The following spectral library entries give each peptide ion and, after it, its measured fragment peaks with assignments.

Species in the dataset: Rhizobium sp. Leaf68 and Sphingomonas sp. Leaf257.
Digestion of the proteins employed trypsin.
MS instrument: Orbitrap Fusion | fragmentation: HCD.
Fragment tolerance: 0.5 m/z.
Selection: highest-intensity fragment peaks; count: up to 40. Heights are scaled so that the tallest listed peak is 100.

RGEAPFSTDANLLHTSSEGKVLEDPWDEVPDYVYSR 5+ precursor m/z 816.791
130.12 10
159.09 16 imm(W)
185.13 13
213.11 17 y3^2+
245.07 14 y2-NH3
256.13 10 b5^2+
284.16 9
376.17 8
399.14 22
414.29 17 b4
425.26 16 y3
450.38 82 y7^2+
451.21 10
524.30 14 y4
630.57 12 b12^2+
687.39 43 y5
688.39 15 y5 isotope
725.03 15
733.69 13 b21^3+
755.60 19 b14^2+
802.39 16 y6
805.64 8
840.62 10
846.78 10
852.68 39 b24^3+
885.04 16
899.47 100 y7
900.46 60 y7 isotope
901.44 17
941.81 10
947.15 18 b26^3+
957.70 11 b18^2+
985.55 39 b27^3+ or b19^2+
986.53 16
994.76 10
1007.77 10
1022.44 8
1028.61 35 b28^3+
1029.35 10
1050.49 9 b20^2+
Assignment confidence: near certain

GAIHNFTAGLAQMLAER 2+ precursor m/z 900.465
110.24 14
129.10 12 b2
174.94 15
252.12 35
351.14 38 a4
375.29 10 y3
379.25 25 b4
483.33 12
484.22 17
493.24 24 b5
494.28 12
548.44 26
563.02 9
598.01 11
622.93 10
640.34 23 b6
641.37 16
660.29 10
714.08 12
728.43 10
730.30 10 y6-NH3
732.12 11
741.23 12 b7
771.17 18
772.02 12
780.38 100 y14^2+
794.43 12 b8-H2O
818.49 15 y7
838.56 10
860.96 10
891.92 24
892.73 21
894.07 10
931.54 10 y8
932.59 11
988.51 30 y9
989.68 11 y9 isotope
1059.62 13 y10
1060.68 11 y10 isotope
1160.59 17 y11
Assignment confidence: near certain

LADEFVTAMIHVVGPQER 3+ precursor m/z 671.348
120.09 24 imm(F)
157.09 80 y1-H2O or a2
175.01 16 y1
185.11 52 b2
187.11 19
217.09 13 y3^2+
245.10 34
300.17 35 b3
316.05 16
392.15 33
401.18 15 a4
429.20 18 b4
461.32 44 y8^2+
463.22 12
517.58 14
529.29 28 y4
530.21 13 y4 isotope
574.31 12 y10-H2O^2+
583.31 21 y10^2+
586.33 79 y5
587.22 21 y5 isotope
618.90 31 y11^2+
653.38 15
663.33 11
685.37 92 y6
686.42 17 y6 isotope
719.08 84 y13^2+
769.46 13
784.45 58 y7
785.42 17 y7 isotope
792.38 47 y14^2+
793.03 30
800.44 11
857.16 23 y15^2+
914.69 70 y16^2+
921.55 100 y8
922.53 25 y8 isotope
950.13 27 y17^2+
1034.63 34 y9
1035.55 12 y9 isotope
Assignment confidence: near certain